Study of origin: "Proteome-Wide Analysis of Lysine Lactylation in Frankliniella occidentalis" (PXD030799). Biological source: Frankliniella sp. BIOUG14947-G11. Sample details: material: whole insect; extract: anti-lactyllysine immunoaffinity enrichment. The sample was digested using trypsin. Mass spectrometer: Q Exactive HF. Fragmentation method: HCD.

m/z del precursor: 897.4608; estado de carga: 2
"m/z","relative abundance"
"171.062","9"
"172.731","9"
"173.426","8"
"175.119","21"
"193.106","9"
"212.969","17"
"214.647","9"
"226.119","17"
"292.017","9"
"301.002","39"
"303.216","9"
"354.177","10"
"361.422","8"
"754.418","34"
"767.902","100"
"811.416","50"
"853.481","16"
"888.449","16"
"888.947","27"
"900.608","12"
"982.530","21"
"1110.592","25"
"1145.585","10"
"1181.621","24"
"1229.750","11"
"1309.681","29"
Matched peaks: y1 +R = 175.119 | y5 = 754.418 | y6 +V = 853.481 | y7 +E = 982.530 | y8 +Q = 1110.592 | y9 +A = 1181.621 | y10 +Q = 1309.681 | y12²⁺ +PQ = 767.902 | y13²⁺ +S = 811.416 | precursor-H2O²⁺ = 888.449 | precursor-NH3²⁺ = 888.947 | internal-PQ = 226.119 | internal-PQQ = 354.177
Candidates, best first:
- TASPQQAQEVHEK[+72.0211]LR | 90%
Calculated monoisotopic mass: 1792.9068 Da | Precursor error: +0.2 ppm | Cleavages seen: 9 of 14 | Source protein: Triosephosphate isomerase (LOC113203496, A0A6J1RYY9) | Location: 174-188 | Residues whose order the peaks leave open: T1-A2, P4-Q5, H11-L14